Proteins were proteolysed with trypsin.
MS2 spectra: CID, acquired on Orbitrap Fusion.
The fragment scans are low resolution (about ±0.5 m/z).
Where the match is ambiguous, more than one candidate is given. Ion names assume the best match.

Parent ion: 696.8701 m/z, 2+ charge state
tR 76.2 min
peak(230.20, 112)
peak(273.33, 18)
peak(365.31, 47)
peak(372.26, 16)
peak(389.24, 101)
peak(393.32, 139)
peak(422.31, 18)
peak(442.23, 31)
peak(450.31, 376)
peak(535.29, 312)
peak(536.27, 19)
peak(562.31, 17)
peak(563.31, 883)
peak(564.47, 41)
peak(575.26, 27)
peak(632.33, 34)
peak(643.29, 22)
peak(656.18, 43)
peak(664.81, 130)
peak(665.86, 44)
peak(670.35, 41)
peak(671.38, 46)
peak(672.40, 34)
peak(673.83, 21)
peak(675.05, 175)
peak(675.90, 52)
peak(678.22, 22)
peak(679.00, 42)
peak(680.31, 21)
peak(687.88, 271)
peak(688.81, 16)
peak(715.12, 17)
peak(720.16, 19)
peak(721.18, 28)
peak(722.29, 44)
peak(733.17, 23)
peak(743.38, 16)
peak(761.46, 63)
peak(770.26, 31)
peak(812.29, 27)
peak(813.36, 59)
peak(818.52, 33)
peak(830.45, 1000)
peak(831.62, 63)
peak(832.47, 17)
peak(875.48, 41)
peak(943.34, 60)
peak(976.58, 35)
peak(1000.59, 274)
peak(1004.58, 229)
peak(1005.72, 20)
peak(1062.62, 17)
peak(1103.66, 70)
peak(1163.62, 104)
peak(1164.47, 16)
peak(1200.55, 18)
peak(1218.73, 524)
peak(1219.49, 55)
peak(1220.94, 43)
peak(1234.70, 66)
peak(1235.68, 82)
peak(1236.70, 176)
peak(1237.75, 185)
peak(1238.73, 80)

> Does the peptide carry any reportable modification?
Yes. Mods: a TMT 6/10/11-plex tag on the N-terminus.

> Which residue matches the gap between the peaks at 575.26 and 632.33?
Delta = 57.07; match: glycine (G) (residue mass 57.02).

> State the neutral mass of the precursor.
M = (m/z − 1.00728) × 2 = 1391.726 Da.

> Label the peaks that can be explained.
389.24 → y3 +VDR
575.26 → y5 +GE
632.33 → y6 +G
830.45 → y8 +PT
1000.59 → y10 +GI
393.32 → b1 +[+229.1629]-Y
450.31 → b2 +G
563.31 → b3 +I
761.46 → b5 +PT
818.52 → b6 +G
875.48 → b7 +G
1004.58 → b8 +E
1103.66 → b9 +V
1218.73 → b10 +D
372.26 → y3-NH3
813.36 → y8-NH3
365.31 → a1
422.31 → a2
535.29 → a3
976.58 → a8
687.88 → prec-H2O++
564.47 → b3 isotope
831.62 → y8 isotope
1005.72 → b8 isotope

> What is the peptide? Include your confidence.
  [+229.1629]-YGIPTGGEVDR - firm

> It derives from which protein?
Tubulin-tyrosine ligase family protein (PAPYR_2372, A0ABQ8UQ97), residues 388 to 398.

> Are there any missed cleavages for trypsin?
Missed sites: 0.